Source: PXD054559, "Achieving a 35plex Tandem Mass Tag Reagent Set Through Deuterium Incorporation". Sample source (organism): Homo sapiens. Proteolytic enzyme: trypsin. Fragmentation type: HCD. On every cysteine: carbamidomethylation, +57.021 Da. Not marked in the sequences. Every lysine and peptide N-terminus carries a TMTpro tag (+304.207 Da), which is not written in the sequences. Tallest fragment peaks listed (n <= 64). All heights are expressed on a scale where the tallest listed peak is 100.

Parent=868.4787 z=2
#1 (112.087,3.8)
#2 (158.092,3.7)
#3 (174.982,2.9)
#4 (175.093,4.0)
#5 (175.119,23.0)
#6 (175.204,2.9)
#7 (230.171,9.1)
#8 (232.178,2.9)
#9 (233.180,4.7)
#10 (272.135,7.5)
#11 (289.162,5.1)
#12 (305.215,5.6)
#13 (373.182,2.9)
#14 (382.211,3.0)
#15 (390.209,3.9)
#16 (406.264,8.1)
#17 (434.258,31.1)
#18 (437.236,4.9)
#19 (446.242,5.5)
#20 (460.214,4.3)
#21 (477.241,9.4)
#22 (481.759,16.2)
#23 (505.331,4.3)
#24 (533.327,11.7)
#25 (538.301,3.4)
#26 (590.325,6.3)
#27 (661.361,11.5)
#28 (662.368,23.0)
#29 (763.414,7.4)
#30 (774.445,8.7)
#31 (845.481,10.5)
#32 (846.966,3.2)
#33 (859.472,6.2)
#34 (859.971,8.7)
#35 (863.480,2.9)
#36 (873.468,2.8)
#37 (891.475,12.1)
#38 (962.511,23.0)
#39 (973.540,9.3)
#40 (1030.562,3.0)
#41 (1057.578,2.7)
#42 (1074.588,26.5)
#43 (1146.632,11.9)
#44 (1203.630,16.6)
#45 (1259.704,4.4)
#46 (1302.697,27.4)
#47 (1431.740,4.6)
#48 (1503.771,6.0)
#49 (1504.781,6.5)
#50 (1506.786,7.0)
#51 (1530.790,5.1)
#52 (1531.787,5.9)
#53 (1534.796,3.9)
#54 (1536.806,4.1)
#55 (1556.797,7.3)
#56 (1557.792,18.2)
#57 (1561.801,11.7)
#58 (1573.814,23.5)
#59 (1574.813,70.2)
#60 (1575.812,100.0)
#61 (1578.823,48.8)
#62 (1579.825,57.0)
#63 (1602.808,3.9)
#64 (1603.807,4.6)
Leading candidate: EVETQALALSTNR 0.99
Modifications: only the fixed ones | Chemical formula: C67[13C]7H127N19[15N]2O26 | Calculated mass: 1734.9437 Da | Mass error: -0.5 ppm | Cleavages seen: 12 of 12 | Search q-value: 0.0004 | Protein's organism: Homo sapiens | Measured neutral mass: 1734.943 Da | Order not shown by the fragments: none
Labelled peaks:
#1 (112.087,3.8) imm. R-NH3
#2 (158.092,3.7) y1-NH3
#3 (174.982,2.9) n/a
#4 (175.093,4.0) n/a
#5 (175.119,23.0) y1
#6 (175.204,2.9) n/a
#7 (230.171,9.1) n/a
#8 (232.178,2.9) n/a
#9 (233.180,4.7) n/a
#10 (272.135,7.5) y2-NH3
#11 (289.162,5.1) y2
#12 (305.215,5.6) cleaved tag
#13 (373.182,2.9) y3-NH3
#14 (382.211,3.0) n/a
#15 (390.209,3.9) y3
#16 (406.264,8.1) a1
#17 (434.258,31.1) b1
#18 (437.236,4.9) n/a
#19 (446.242,5.5) n/a
#20 (460.214,4.3) y4-NH3
#21 (477.241,9.4) y4
#22 (481.759,16.2) n/a
#23 (505.331,4.3) a2
#24 (533.327,11.7) b2
#25 (538.301,3.4) n/a
#26 (590.325,6.3) y5
#27 (661.361,11.5) y6
#28 (662.368,23.0) b3
#29 (763.414,7.4) b4
#30 (774.445,8.7) y7
#31 (845.481,10.5) y8
#32 (846.966,3.2) n/a
#33 (859.472,6.2) p-H2O 2+
#34 (859.971,8.7) p-NH3 2+
#35 (863.480,2.9) a5
#36 (873.468,2.8) b5-H2O
#37 (891.475,12.1) b5
#38 (962.511,23.0) b6
#39 (973.540,9.3) y9
#40 (1030.562,3.0) n/a
#41 (1057.578,2.7) b7-H2O
#42 (1074.588,26.5) y10
#43 (1146.632,11.9) b8
#44 (1203.630,16.6) y11
#45 (1259.704,4.4) b9
#46 (1302.697,27.4) y12
#47 (1431.740,4.6) n/a
#48 (1503.771,6.0) n/a
#49 (1504.781,6.5) n/a
#50 (1506.786,7.0) n/a
#51 (1530.790,5.1) n/a
#52 (1531.787,5.9) n/a
#53 (1534.796,3.9) n/a
#54 (1536.806,4.1) n/a
#55 (1556.797,7.3) n/a
#56 (1557.792,18.2) n/a
#57 (1561.801,11.7) n/a
#58 (1573.814,23.5) n/a
#59 (1574.813,70.2) n/a
#60 (1575.812,100.0) n/a
#61 (1578.823,48.8) n/a
#62 (1579.825,57.0) n/a
#63 (1602.808,3.9) n/a
#64 (1603.807,4.6) n/a